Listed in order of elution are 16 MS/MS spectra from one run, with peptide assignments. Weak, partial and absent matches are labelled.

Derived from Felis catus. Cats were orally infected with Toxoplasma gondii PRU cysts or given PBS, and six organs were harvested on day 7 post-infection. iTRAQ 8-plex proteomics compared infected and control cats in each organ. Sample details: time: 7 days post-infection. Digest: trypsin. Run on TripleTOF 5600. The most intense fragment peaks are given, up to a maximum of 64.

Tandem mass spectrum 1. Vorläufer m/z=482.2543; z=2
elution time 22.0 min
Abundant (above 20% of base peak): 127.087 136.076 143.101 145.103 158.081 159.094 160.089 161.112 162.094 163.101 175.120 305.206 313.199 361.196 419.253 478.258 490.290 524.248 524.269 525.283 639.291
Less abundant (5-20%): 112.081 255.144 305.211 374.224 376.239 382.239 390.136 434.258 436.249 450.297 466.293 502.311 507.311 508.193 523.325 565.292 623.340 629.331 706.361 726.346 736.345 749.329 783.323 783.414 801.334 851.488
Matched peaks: nothing assigned
Hits: no confident match

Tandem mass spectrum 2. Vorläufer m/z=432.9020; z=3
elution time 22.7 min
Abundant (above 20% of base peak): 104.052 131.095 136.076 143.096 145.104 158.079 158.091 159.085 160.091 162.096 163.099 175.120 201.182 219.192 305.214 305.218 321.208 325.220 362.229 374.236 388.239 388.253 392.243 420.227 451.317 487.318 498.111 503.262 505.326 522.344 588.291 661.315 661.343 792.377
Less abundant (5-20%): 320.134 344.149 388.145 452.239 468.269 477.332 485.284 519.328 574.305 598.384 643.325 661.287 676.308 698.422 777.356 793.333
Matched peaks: 175.120 y1 +R | 503.262 y4 +DNV | 574.305 y5 +A | 661.315 y6 +S | 792.377 y7 +M | 392.243 b1 +(+304.21)-S | 505.326 b2 +L | 158.091 y1-NH3 | 643.325 y6-H2O | 487.318 b2-H2O | 477.332 a2 | 388.145 int. SADN | 104.052 imm M | 305.214 tag ion
Hits:
- (+304.21)-SLMSADNVR [85%]
- something else [15%]
Modifications: an iTRAQ 8-plex tag on the N-terminus | Mass error: +2.4 ppm | From protein: RNA helicase (DHX15, A0ABI7YXM1)

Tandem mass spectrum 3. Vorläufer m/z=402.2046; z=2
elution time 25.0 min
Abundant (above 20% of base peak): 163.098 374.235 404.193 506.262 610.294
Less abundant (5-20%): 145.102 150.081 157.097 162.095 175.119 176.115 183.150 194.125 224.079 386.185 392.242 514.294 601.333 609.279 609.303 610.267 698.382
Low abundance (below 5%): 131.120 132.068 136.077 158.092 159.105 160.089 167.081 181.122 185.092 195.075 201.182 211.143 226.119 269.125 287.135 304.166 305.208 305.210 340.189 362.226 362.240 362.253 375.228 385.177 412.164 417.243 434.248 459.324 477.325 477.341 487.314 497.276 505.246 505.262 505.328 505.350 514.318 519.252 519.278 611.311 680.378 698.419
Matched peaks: nothing assigned
Hits: none found

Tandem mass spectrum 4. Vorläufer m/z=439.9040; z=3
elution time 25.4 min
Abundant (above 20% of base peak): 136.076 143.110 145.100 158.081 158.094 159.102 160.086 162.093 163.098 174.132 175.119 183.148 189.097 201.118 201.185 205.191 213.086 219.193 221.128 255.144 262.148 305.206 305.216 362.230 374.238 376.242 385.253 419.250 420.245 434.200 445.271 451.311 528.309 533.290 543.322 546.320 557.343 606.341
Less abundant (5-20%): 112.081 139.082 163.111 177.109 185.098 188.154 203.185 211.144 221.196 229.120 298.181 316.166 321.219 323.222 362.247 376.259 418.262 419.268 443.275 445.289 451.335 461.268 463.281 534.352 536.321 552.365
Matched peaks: nothing assigned
Hits: unknown

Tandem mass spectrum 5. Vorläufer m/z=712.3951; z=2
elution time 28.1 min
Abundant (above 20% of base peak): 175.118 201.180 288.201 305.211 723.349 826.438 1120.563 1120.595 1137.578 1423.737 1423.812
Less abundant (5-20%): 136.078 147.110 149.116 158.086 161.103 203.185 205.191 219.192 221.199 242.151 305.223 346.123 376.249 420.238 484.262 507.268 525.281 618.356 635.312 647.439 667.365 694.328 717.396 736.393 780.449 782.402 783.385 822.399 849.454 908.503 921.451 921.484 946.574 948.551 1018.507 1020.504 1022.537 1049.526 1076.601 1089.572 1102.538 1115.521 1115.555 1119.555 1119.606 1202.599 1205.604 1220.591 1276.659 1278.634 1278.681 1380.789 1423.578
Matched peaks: nothing assigned
Hits: no reliable match

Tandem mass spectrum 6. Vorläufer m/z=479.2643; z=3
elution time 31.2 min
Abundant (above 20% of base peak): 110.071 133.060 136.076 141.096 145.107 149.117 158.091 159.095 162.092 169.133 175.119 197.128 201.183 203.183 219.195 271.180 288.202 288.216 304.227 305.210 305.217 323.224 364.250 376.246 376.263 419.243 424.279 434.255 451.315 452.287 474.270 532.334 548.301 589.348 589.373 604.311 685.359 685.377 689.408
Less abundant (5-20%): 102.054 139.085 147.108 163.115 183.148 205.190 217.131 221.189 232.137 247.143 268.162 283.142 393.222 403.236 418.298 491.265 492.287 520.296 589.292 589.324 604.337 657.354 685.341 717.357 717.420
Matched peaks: 175.119 y1 +R | 232.137 y2 +G | 532.334 b3 +(+304.21)-GLG | 589.373 b4 +G | 717.420 b5 +Q | 158.091 y1-NH3 | 102.054 imm E | 305.210 tag ion
Hits:
- (+304.21)-GLGGQLSEASGR [25%]
- something else [75%]

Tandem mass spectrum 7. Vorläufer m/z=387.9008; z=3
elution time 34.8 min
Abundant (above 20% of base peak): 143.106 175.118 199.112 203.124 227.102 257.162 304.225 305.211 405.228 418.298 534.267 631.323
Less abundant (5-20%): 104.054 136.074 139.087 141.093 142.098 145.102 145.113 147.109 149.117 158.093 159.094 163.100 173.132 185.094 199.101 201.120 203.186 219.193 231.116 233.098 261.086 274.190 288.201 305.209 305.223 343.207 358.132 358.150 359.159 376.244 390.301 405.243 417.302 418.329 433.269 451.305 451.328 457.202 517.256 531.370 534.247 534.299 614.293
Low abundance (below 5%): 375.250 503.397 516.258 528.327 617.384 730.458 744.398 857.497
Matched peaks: 175.118 y1 +R | 274.190 y2 +V | 405.228 y3 +M | 534.267 y4 +E | 631.323 y5 +P | 744.398 y6 +L | 418.298 b1 +(+304.21)-L | 531.370 b2 +L | 158.093 y1-NH3 | 257.162 y2-NH3 | 516.258 y4-H2O | 614.293 y5-NH3 | 390.301 a1 | 227.102 int. PE | 231.116 int. MV | 104.054 imm M | 305.211 tag ion
Hits:
- (+304.21)-LLPEMVR [95%]
Modifications: an iTRAQ 8-plex tag on the N-terminus | Mass error: -7.6 ppm | From protein: GDP-fucose protein O-fucosyltransferase 2 (POFUT2, A0ABI7ZTI0)

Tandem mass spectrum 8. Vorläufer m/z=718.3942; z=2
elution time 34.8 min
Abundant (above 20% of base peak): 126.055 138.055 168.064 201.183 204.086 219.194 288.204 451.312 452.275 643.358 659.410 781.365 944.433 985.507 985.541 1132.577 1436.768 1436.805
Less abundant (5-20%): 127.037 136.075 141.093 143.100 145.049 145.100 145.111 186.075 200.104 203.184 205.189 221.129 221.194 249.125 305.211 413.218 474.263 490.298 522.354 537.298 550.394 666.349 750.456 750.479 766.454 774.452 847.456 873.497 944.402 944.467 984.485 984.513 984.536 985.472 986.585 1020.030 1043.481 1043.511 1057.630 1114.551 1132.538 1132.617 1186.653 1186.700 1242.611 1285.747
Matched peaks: nothing assigned
Hits: no peptide assigned

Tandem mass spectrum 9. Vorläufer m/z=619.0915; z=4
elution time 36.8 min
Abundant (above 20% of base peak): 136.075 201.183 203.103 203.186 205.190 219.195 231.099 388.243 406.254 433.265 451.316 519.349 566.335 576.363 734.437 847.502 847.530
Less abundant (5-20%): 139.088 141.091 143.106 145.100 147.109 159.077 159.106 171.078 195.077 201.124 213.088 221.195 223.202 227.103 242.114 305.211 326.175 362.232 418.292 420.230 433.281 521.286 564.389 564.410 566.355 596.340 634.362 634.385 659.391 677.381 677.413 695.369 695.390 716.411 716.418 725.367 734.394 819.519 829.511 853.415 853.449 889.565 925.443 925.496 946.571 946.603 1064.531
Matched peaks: nothing assigned
Hits: no confident match

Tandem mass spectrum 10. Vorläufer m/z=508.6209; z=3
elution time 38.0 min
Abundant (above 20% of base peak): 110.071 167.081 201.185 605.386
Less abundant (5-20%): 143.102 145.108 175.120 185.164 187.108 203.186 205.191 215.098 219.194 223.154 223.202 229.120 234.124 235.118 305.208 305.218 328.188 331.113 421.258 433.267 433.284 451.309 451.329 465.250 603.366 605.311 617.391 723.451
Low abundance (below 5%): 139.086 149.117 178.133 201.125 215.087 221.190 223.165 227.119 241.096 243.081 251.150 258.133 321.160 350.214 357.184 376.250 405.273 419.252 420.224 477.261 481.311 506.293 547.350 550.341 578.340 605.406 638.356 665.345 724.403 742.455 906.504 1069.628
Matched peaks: nothing assigned
Hits: no confident match

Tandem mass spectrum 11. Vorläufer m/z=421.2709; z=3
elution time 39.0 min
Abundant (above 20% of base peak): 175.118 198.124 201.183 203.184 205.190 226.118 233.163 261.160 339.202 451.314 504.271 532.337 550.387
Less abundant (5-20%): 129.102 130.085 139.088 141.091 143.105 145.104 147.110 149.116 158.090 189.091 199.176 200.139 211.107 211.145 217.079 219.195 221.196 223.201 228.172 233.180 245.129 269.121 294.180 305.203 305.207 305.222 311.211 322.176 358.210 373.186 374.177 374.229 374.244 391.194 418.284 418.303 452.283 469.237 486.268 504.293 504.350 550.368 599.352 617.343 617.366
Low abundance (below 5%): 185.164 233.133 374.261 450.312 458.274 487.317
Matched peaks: nothing assigned
Hits: unassigned

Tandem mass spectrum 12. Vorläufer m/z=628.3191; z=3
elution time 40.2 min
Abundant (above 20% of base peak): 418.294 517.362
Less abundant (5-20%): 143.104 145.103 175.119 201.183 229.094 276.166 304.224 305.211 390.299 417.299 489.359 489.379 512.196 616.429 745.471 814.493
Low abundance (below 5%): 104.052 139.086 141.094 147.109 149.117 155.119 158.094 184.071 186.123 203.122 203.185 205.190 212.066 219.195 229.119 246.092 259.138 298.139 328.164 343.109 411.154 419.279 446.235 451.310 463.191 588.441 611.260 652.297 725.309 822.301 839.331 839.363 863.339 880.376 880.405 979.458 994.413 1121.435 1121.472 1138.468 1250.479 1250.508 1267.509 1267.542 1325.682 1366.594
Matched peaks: nothing assigned
Hits: unassigned

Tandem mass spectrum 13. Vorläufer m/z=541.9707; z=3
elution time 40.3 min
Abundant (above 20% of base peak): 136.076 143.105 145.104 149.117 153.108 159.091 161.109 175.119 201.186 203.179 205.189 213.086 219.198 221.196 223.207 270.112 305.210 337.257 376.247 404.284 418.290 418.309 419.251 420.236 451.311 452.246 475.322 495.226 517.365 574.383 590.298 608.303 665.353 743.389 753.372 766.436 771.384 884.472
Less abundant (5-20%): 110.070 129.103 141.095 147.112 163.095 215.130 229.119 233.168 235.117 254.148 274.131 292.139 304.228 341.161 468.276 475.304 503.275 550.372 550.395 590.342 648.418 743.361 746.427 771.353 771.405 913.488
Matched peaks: nothing assigned
Hits: unassigned

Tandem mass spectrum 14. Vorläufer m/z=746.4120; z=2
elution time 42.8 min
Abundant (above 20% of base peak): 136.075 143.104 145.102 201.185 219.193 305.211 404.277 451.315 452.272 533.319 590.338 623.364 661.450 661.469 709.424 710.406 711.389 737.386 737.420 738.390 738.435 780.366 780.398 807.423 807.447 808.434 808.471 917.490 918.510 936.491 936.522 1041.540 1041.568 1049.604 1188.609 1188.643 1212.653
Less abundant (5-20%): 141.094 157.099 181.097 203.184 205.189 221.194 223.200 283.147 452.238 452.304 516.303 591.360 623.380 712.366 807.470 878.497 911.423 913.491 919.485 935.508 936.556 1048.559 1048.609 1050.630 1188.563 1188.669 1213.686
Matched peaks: nothing assigned
Hits: no confident match

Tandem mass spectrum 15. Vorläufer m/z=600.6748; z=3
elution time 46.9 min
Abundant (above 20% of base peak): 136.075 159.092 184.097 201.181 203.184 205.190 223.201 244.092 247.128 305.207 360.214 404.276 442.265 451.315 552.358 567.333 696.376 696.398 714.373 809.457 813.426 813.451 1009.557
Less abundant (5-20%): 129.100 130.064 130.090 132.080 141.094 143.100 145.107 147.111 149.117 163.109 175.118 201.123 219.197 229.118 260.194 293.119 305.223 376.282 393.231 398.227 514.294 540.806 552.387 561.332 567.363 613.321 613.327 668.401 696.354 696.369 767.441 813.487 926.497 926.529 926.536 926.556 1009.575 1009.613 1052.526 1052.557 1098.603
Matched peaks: nothing assigned
Hits: unidentified

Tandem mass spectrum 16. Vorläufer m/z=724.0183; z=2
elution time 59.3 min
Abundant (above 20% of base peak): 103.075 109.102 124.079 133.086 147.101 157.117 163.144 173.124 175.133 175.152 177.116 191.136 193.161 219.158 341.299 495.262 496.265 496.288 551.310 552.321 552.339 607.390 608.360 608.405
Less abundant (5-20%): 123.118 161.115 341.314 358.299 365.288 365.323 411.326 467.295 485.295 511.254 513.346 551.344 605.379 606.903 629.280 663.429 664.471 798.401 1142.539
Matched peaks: nothing assigned
Hits: no confident match